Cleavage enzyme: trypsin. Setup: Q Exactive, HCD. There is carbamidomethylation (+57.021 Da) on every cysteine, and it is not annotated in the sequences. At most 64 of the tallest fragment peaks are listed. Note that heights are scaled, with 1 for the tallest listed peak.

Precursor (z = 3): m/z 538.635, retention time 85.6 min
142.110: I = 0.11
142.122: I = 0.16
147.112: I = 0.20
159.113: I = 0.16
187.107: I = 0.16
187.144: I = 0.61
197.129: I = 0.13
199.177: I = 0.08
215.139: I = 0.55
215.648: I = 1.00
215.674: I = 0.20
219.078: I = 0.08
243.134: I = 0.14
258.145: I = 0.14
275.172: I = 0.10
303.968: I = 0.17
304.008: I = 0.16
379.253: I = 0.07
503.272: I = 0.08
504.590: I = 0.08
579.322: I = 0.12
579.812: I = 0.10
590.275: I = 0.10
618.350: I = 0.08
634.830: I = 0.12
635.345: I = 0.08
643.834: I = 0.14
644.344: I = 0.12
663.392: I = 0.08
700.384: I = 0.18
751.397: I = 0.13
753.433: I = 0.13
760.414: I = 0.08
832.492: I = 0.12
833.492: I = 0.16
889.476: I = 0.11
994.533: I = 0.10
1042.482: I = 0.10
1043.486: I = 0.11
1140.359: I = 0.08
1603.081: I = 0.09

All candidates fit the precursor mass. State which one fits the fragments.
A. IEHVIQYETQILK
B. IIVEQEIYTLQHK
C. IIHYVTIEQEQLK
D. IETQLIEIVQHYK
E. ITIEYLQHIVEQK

Option E, ITIEYLQHIVEQK.

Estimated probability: 0.99
Ions assigned: [(187.144, "a2"), (215.139, "b2"), (147.112, "y1"), (700.384, "y11^2"), (258.145, "y2-17"), (643.834, "y10^2"), (197.129, "b2-18"), (753.433, "y6"), (579.322, "y9^2"), (634.830, "y10-18^2"), (275.172, "y2")]